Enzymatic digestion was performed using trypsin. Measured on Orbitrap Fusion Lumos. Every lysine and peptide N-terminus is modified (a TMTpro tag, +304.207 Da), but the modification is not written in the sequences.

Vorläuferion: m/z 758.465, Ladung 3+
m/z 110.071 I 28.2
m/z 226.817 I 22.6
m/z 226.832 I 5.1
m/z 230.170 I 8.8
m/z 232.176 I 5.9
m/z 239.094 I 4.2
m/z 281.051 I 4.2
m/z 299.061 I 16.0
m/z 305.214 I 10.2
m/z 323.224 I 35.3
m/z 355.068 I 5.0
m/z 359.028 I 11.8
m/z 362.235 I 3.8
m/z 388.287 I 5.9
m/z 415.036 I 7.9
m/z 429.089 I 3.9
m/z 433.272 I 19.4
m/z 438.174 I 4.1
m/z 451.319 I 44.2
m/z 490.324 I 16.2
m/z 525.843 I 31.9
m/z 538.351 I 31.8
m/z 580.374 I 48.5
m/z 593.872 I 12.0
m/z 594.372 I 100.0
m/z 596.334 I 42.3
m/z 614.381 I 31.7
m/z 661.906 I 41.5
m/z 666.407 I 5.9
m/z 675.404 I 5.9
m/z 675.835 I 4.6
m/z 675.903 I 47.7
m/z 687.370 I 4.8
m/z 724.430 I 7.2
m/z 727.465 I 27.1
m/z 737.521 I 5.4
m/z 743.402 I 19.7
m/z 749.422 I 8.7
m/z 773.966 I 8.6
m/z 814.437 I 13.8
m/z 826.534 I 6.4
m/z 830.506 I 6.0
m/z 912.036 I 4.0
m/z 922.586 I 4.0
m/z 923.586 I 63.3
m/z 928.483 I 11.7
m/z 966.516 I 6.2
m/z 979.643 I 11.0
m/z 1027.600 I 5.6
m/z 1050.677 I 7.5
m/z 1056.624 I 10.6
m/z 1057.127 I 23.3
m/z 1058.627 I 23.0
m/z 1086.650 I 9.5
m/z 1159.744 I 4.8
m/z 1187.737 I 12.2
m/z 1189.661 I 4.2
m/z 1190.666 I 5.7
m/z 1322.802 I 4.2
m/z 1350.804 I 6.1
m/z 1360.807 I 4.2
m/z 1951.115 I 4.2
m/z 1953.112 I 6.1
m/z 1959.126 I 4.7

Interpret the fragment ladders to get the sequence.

Since the precursor at m/z 758.465 has charge 3+, its neutral mass is 2272.373 Da.

y ladder as read from the C-terminus, with water plus a proton (19.018) as the base:
y1 451.319: +432.301 = K(+304.21)
y2 614.381: +163.062 = Y
y3 727.465: +113.084 = L/I
y4 826.534: +99.069 = V
y5 923.586: +97.052 = P
y6 1086.650: +163.064 = Y
From the last y ion up to MH+: 1186.73 = an unread stretch

b series | from N-terminus | start H+ (1.007):
b1 737.521: +736.514 = K(+304.21) with the terminal +304.21
b3 979.643: +242.122 = tentatively E + L/I, order unknown
b4 1050.677: +71.034 = A
b5 1187.737: +137.060 = H
b6 1350.804: +163.067 = Y

That gives K{242.122}AHYPVLYK; these steps do not settle the rest. L = Leu or Ile.

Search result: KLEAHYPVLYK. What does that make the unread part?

The gap of 242.122 is LE, calculated 242.127.
Total: 2272.377 Da calculated, 2272.373 Da from the precursor.

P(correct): 99%
Peak identities: 110.071 = Imm-H | 305.214 = intact tag | 451.319 = y1 | 490.324 = b3(2+) | 525.843 = b4(2+) | 594.372 = b5(2+) | 614.381 = y2 | 675.903 = b6(2+) | 724.430 = b7(2+) | 727.465 = y3 | 737.521 = b1 | 773.966 = b8(2+) | 826.534 = y4 | 830.506 = b9(2+) | 912.036 = b10(2+) | 923.586 = y5 | 979.643 = b3 | 1050.677 = b4 | 1086.650 = y6 | 1159.744 = a5 | 1187.737 = b5 | 1322.802 = a6 | 1350.804 = b6